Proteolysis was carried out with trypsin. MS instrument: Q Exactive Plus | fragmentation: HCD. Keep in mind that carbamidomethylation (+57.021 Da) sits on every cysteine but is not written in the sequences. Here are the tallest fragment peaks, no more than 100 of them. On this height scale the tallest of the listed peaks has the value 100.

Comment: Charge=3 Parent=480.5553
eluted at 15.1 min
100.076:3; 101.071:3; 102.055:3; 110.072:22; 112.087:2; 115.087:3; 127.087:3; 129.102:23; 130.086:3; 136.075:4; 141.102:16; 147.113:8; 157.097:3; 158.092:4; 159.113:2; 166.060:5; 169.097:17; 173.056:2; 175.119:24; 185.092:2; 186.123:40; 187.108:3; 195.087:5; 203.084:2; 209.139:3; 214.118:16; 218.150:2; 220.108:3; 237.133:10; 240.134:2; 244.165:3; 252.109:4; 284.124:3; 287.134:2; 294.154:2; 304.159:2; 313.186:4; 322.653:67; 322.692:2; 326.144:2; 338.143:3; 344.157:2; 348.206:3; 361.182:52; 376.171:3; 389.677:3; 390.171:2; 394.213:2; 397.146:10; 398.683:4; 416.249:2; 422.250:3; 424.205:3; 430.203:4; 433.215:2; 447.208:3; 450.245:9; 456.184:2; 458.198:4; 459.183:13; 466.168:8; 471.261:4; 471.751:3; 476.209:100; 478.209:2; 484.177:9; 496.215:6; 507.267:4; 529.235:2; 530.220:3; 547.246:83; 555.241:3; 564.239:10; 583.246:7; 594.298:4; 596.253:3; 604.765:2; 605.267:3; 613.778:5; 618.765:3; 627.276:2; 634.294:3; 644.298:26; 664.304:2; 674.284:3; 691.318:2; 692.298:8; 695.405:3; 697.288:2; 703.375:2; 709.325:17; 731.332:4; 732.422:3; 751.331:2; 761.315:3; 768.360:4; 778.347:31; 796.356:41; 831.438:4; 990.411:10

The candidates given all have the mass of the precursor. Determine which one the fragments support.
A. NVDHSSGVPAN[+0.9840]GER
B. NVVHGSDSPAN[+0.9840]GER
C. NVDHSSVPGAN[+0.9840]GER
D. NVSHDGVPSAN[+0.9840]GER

B fits best.

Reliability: 0.99
Peak identities:
  175.119 y1 +R
  304.159 y2 +E
  361.182 y3 +G
  476.209 y4 +N[+0.9840]
  547.246 y5 +A
  644.298 y6 +P
  322.653 y6 2+
  731.332 y7 +S
  990.411 y10 +GSD
  564.239 y11 2+ +H
  613.778 y12 2+ +V
  214.118 b2 +NV
  313.186 b3 +V
  450.245 b4 +H
  507.267 b5 +G
  594.298 b6 +S
  709.325 b7 +D
  796.356 b8 +S
  398.683 b8 2+
  447.208 b9 2+ +P
  158.092 y1-NH3
  287.134 y2-NH3
  344.157 y3-NH3
  458.198 y4-H2O
  459.183 y4-NH3
  529.235 y5-H2O
  530.220 y5-NH3
  627.276 y6-NH3
  604.765 y12-H2O 2+
  433.215 b4-NH3
  691.318 b7-H2O
  692.298 b7-NH3
  778.347 b8-H2O
  389.677 b8-H2O 2+
  390.171 b8-NH3 2+
  186.123 a2
  422.250 a4
  768.360 a8
  141.102 internal PA-CO
  157.097 internal SP-CO
  169.097 internal PA
  173.056 internal N[+0.9840]G
  185.092 internal SP
  195.087 internal HG
  209.139 internal VH-CO
  237.133 internal VH
  284.124 internal PAN[+0.9840]
  294.154 internal VHG
  397.146 internal HGSD
  102.055 E immonium
  110.072 H immonium
  112.087 R-NH3 immonium